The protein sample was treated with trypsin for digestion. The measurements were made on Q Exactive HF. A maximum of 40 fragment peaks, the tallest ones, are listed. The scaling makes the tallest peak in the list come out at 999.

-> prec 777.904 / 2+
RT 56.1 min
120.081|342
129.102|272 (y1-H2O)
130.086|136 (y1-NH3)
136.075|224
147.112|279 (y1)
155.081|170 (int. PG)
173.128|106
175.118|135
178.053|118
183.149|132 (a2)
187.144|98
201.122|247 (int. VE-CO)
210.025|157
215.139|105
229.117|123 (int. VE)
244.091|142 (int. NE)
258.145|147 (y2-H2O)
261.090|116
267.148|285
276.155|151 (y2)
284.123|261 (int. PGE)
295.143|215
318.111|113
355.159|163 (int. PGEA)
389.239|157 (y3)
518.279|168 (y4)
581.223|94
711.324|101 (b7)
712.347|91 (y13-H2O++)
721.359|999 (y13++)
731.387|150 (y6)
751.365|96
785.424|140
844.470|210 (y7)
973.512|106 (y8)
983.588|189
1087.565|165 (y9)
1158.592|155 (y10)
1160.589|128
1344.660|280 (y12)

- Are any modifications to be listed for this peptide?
  No reportable modification.

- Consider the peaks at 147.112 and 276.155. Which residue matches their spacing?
  Between the peaks lies a gap of 129.043, matching glutamate (E), for which the residue mass is 129.043.

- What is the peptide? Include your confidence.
  #1 IPGEANELNVELEK	99%

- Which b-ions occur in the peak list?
  b7.

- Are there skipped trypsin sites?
  None present.